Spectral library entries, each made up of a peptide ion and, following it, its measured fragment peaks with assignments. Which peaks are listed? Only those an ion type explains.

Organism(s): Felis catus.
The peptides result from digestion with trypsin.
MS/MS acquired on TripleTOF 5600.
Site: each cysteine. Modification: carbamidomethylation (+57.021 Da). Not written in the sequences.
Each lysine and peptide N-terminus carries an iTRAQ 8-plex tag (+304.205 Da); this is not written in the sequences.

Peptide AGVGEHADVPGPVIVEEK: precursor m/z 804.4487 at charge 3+
110.073 268 "imm H"
310.212 92 "int PVI"
324.128 157 "int GEH"
351.204 272 "int VPGP"
376.246 212 "b1"
451.317 248 "y1"
464.289 158 "int PGPVI"
504.335 84 "a3"
532.335 165 "b3"
580.371 72 "y2"
589.368 126 "b4"
690.406 92 "a5"
691.388 139 "y3-H2O"
709.409 170 "y3"
718.416 493 "b5"
808.462 232 "y4"
827.461 74 "a6"
855.465 235 "b6"
921.541 115 "y5"
926.496 93 "b7"
1041.525 1000 "b8"
1112.600 175 "a9"
1117.669 96 "y7"
1140.595 242 "b9"
1271.740 133 "y9"
Confidence: almost certain, 99%